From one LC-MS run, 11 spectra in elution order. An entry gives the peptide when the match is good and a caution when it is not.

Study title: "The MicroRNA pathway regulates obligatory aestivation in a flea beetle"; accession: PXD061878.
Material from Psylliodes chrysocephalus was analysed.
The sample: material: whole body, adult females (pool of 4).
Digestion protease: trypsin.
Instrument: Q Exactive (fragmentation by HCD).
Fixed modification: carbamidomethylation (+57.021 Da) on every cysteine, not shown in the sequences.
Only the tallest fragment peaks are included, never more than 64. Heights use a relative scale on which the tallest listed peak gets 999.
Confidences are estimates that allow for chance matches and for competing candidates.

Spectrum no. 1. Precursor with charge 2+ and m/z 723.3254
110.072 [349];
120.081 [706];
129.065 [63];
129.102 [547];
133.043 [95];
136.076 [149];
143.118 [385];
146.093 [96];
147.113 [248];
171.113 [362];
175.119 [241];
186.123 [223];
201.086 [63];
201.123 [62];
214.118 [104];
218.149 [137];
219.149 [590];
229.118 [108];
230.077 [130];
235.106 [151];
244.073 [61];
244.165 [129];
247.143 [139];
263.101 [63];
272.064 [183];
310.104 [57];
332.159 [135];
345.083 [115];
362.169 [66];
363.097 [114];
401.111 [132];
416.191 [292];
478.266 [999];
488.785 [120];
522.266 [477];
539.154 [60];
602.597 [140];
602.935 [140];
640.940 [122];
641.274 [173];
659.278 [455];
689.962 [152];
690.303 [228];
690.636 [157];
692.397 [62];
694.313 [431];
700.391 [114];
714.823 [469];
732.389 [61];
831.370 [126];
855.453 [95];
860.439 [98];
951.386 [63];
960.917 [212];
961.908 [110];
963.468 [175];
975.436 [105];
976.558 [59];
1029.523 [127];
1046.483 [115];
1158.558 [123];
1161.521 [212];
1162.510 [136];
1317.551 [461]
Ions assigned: y1 +R (175.119); y4 +SPY (522.266); y6 +GD (694.313); y7 +H (831.370); y7 2+ (416.191); y11 (1317.551); y11 2+ (659.278); precursor-NH3 2+ (714.823); imm(H) (110.072); imm(Y) (136.076)
Potential peptides: {"KPEEMHGDSPYR": "more likely than not, 75%"}

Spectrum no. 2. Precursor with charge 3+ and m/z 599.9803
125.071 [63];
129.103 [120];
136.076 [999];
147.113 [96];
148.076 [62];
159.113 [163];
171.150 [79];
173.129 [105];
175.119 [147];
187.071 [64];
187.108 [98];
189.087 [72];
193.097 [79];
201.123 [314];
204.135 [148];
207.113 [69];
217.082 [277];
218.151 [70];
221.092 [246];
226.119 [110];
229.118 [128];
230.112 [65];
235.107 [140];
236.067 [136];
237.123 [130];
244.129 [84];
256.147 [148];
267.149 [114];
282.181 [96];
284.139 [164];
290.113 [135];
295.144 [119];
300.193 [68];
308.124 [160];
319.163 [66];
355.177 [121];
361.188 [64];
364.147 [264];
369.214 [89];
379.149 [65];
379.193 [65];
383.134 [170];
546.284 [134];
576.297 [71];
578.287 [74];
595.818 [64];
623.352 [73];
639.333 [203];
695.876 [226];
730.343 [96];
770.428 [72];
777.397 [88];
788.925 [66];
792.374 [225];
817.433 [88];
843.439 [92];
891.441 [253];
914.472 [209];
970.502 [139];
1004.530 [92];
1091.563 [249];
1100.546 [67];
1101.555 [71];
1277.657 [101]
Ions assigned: y1 +K (147.113); b2 +FS (235.107); b3 +E (364.147); b7 (777.397); b11 2+ (595.818); b12 +S (1277.657); b12 2+ (639.333); y1-H2O (129.103); y6-NH3 2+ (295.144); a2 (207.113)
Potential peptides: {"FSEAVSRVSLNSSTSPK selected as M+2": "about even, 45%"}

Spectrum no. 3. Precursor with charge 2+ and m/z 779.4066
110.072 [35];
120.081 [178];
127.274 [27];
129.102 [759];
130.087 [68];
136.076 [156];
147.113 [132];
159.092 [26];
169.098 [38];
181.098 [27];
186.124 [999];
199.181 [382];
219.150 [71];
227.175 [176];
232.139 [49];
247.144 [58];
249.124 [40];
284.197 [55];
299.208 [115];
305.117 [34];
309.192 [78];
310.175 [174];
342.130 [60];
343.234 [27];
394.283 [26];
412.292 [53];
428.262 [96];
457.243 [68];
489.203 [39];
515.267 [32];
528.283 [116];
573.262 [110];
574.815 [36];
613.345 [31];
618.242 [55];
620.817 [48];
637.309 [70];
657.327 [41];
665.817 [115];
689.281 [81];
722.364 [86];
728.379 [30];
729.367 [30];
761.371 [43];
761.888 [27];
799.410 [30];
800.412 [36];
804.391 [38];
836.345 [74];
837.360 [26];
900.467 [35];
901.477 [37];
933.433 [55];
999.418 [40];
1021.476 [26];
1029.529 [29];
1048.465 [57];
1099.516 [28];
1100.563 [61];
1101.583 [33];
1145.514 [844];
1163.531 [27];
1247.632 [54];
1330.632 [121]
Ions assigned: y1 +K (147.113); y2 +Y (310.175); y3 +F (457.243); y4 +A (528.283); y5 +E (657.327); y6 +F (804.391); y7 +E (933.433); y8 +D (1048.465); y9 +P (1145.514); y9 2+ (573.262); y10 2+ +K (637.309); y11 +G (1330.632); y11 2+ (665.817); y12 2+ +L (722.364); b2 +LL (227.175); b3 +G (284.197); b4 +K (412.292); b9 (1029.529); b9 2+ (515.267); b10 +A (1100.563); b11 +F (1247.632); y1-H2O (129.102); y1-NH3 (130.087); b4-H2O (394.283); a2 (199.181); internal-GK (186.124); internal-LGK (299.208); internal-PDE (342.130); internal-PDEFE (618.242); internal-PDEFEA (689.281); imm(F) (120.081); imm(Y) (136.076)
Potential peptides: {"LLGKPDEFEAFYK selected as M+1": "almost certain, 99%"}

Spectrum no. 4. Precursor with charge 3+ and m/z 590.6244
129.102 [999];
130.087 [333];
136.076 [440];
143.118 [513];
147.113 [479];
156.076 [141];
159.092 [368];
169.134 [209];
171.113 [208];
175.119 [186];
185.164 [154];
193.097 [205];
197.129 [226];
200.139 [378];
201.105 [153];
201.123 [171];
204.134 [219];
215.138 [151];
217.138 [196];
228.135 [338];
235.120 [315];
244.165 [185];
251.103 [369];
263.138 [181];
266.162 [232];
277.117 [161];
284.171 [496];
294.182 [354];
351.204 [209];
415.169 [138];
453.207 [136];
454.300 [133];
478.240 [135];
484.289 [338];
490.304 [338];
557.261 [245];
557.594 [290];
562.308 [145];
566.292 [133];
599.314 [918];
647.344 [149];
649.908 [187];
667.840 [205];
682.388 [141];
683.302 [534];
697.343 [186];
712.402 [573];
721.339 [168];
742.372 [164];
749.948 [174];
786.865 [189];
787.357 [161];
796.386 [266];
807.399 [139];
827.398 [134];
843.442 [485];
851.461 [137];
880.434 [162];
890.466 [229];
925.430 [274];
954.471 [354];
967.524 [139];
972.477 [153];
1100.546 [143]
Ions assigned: y1 +K (147.113); y2 +H (284.171); y4 +SL (484.289); y5 +D (599.314); y6 +I (712.402); y7 +M (843.442); y8 +E (972.477); b5 (683.302); b6 +I (796.386); b7 +E (925.430); y1-H2O (129.102); y1-NH3 (130.087); y2-H2O (266.162); y8-H2O (954.471); a2 (251.103); internal-DSLH (453.207); imm(Y) (136.076)
Potential peptides: {"DYKFEIEMIDSLHK selected as M+2": "highly likely, 90%"}

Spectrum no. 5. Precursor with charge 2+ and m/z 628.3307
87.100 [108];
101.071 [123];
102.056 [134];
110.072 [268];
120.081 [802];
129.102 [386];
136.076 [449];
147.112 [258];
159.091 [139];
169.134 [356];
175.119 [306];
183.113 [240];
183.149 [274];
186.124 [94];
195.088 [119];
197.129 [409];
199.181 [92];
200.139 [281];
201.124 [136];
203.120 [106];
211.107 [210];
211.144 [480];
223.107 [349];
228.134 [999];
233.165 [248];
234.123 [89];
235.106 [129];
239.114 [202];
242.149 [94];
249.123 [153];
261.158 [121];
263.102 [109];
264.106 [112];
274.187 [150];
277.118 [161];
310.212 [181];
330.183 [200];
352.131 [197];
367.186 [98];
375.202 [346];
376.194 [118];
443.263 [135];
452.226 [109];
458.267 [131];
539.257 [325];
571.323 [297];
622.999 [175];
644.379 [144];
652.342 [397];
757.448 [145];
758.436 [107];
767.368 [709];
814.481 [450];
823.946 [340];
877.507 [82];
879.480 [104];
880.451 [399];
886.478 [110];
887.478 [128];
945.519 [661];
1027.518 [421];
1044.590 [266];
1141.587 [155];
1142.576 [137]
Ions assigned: y1 +R (175.119); y3 +YN (452.226); y4 +S (539.257); y5 +L (652.342); y6 +D (767.368); y7 +L (880.451); y8 +F (1027.518); b2 +LN (228.134); b3 +F (375.202); b2-NH3 (211.107); a2 (200.139); imm(F) (120.081); imm(Y) (136.076)
Potential peptides: {"LNFLDLSYNR selected as M+1": "almost certain, 99%"}

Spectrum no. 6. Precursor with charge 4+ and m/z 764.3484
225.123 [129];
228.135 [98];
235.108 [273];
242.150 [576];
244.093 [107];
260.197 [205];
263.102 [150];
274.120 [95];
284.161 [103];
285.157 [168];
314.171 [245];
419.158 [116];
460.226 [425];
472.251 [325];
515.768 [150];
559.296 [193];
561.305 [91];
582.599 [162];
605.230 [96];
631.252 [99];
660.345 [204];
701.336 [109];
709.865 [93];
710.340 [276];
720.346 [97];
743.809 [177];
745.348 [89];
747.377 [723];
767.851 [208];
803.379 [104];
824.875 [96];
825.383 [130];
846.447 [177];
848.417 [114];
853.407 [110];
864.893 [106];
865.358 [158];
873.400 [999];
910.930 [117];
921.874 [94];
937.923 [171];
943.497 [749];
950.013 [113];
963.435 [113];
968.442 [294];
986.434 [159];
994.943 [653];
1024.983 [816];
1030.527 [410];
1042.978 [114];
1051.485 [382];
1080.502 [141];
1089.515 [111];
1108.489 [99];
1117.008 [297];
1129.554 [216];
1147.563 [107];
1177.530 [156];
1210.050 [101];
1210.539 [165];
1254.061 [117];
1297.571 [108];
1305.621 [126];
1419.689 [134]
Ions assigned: y2 +IK (260.197); y11 2+ (710.340); y12 2+ +N(+0.98) (767.851); y13 2+ +N (824.875); y14 2+ +P (873.400); y14 3+ (582.599); y15 2+ +E (937.923); y16 2+ +N (994.943); y17 2+ +I (1051.485); y18 2+ +M (1117.008); y19 2+ +W (1210.050); b3 +VVD (314.171); y14-NH3 2+ (864.893); y16-NH3 2+ (986.434); y17-NH3 2+ (1042.978); y18-NH3 2+ (1108.489); b7-H2O (803.379); y13 2+ 13C (825.383)
Potential peptides: {"VVDFSSWMINEPNN(+0.98)GRHDEYCIEIK selected as M+1": "less likely, 30%"}

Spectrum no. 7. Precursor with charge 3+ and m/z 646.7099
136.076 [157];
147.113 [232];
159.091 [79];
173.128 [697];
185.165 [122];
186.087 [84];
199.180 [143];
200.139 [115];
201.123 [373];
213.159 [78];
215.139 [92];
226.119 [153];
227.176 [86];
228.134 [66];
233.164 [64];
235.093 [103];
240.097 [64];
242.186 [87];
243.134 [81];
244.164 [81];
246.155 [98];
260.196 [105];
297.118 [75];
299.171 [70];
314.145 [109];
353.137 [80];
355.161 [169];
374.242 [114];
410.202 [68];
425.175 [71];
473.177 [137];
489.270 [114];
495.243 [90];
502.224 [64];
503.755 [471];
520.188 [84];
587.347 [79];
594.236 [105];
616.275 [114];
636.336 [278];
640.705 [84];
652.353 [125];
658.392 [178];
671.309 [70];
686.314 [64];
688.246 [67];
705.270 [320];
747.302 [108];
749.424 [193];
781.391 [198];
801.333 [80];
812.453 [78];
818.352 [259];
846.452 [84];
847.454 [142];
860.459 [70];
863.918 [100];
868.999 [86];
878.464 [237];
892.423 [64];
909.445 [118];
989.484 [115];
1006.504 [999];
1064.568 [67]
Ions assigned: y1 +K (147.113); y2 +L (260.196); y3 +N (374.242); y4 +D (489.270); y5 +F (636.336); y6 +I (749.424); y7 +E (878.464); y8 +Q (1006.504); y8 2+ (503.755); y13 2+ (812.453); y14 2+ +L (868.999); b2 +SL (201.123); y2-H2O (242.186); y7-H2O (860.459); y8-NH3 (989.484); y8-NH3 2+ (495.243); a2 (173.128); precursor-NH3 3+ (640.705); internal-LL-CO (199.180); internal-NL-CO (200.139); internal-LT (215.139); internal-LL (227.176); internal-NL (228.134); internal-EI (243.134)
Potential peptides: {"SLLKKFLTQEIFDNLK selected as M+1": "almost certain, 99%"}

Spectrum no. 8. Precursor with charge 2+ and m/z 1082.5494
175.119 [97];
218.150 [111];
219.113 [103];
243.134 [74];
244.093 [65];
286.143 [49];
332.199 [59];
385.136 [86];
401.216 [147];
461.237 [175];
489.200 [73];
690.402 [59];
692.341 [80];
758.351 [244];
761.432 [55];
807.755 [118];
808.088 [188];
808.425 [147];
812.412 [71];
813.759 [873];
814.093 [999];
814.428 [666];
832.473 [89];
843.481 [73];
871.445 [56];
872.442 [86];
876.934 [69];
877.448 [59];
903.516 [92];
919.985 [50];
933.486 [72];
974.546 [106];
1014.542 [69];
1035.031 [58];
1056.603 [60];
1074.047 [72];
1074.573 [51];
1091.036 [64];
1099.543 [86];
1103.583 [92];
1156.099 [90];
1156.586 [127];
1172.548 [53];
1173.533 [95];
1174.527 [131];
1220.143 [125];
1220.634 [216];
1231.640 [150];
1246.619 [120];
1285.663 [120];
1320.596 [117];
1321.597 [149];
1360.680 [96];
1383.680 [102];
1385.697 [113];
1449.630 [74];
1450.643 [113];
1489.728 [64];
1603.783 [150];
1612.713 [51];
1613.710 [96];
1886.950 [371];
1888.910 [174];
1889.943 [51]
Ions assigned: y1 +R (175.119); y6 (690.402); y7 +A (761.432); y8 +A (832.473); y9 +A (903.516); y10 +A (974.546); y11 +E (1103.583); y13 +GA (1231.640); y14 +E (1360.680); y15 +E (1489.728); y16 +N (1603.783); b2 +AF (219.113); b3 +I (332.199); b4 +E (461.237)
Potential peptides: {"AFIEVNEEGAEAAAATGMLIR selected as M+1": "highly likely, 90%"}

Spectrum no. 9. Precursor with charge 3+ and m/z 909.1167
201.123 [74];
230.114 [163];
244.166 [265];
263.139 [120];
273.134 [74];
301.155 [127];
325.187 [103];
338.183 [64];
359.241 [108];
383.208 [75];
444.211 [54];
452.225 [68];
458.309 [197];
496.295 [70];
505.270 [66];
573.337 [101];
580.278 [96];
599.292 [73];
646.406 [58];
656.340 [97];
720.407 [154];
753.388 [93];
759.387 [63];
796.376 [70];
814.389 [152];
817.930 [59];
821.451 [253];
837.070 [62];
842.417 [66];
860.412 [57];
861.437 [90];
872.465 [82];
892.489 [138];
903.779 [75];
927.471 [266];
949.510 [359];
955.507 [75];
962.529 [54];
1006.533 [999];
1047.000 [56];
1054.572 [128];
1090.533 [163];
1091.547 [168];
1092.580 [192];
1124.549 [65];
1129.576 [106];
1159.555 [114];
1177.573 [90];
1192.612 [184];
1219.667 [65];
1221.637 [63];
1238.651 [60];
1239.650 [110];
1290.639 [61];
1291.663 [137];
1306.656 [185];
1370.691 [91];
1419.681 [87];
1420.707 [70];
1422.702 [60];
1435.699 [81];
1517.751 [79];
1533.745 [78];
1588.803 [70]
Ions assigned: y3 +ALR (359.241); y4 +V (458.309); y5 +D (573.337); y6 +F (720.407); y7 +T (821.451); y8 +A (892.489); y9 +G (949.510); y10 +G (1006.533); y11 +W (1192.612); y12 +N (1306.656); y13 +E (1435.699); y22 3+ (842.417); b2 +VT (201.123); b3 +H (338.183); b4 +N (452.225); b5 +F (599.292); b7 +SQ (814.389); b8 +L (927.471); b9 +Y (1090.533); b10 +S (1177.573); b11 +L (1290.639); b12 +E (1419.681); b13 +N (1533.745); b14 2+ +W (860.412); b7-H2O (796.376); b10-H2O (1159.555); b10-H2O 2+ (580.278); internal-GAT (230.114); internal-SLEN (444.211)
Potential peptides: {"VTHNFSQLYSLENWGGATFDVALR": "almost certain, 99%"}

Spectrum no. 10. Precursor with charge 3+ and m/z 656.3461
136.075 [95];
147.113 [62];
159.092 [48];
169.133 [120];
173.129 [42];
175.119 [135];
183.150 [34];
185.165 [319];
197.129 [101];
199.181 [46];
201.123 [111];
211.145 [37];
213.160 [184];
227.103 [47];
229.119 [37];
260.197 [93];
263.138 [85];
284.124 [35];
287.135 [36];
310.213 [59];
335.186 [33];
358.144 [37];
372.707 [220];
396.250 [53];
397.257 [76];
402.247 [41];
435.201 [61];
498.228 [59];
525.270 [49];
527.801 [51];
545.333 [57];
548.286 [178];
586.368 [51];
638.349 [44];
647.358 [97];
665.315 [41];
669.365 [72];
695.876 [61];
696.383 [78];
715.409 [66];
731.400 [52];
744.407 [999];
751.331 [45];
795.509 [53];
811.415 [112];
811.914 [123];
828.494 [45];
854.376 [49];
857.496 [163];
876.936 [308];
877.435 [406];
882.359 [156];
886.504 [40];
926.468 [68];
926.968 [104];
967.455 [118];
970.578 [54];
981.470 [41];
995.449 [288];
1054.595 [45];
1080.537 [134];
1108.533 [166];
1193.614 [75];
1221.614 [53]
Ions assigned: y1 +R (175.119); y3 +LN (402.247); y5 +AL (586.368); y6 +E (715.409); y7 +I (828.494); y9 +PE (1054.595); y9 2+ (527.801); y16 2+ (926.968); b2 +LD (229.119); a2 (201.123)
Potential peptides: {"LDPMQVEVPEIEALLNR selected as M+1": "more likely than not, 65%", "LDPMQ(+0.98)VEVPEIEALLNR": "less likely, 20%"}

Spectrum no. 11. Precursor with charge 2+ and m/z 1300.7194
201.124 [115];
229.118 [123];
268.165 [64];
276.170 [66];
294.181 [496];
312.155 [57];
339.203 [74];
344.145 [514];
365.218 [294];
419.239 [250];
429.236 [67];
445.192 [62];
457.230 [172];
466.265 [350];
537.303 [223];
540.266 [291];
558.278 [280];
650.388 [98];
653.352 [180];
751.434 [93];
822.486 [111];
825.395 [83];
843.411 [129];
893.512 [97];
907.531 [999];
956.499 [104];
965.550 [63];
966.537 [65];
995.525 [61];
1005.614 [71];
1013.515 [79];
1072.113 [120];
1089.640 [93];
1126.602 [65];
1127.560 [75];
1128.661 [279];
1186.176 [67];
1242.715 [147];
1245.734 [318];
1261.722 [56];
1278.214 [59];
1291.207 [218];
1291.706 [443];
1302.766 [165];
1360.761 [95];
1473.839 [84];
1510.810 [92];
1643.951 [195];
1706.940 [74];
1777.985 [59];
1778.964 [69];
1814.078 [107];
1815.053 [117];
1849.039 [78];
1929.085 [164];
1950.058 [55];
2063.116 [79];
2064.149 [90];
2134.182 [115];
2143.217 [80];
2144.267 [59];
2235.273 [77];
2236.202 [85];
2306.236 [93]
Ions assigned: y2 +FK (294.181); y3 +A (365.218); y4 +T (466.265); y5 +A (537.303); y6 +L (650.388); y7 +T (751.434); y8 +A (822.486); y9 +A (893.512); y11 +PV (1089.640); y12 +R (1245.734); y13 +D (1360.761); y14 +I (1473.839); y16 +GL (1643.951); y18 +GL (1814.078); y18 2+ (907.531); y19 +D (1929.085); y21 +TI (2143.217); y21 2+ (1072.113); y22 2+ +I (1128.661); y23 2+ +D (1186.176); y24 2+ +L (1242.715); b2 +DL (229.118); b3 +D (344.145); b4 +I (457.230); b5 +T (558.278); b8 +IDG (843.411); b9 +L (956.499); b10 +G (1013.515); b11 +L (1126.602); b14 +IDR (1510.810); b16 +PV (1706.940); b17 +A (1777.985); b19 +AT (1950.058); b20 +L (2063.116); b21 +A (2134.182); b23 +TA (2306.236); y2-H2O (276.170); b5-H2O (540.266); b6-H2O (653.352); b8-H2O (825.395); b19-H2O 2+ (966.537); a2 (201.124); a4 (429.236); precursor-H2O 2+ (1291.207); precursor-NH3 2+ (1291.706); internal-PVA (268.165); internal-PVAA (339.203)
Potential peptides: {"DLDITIDGLGLIDRPVAATLATAFK selected as M+1": "almost certain, 99%"}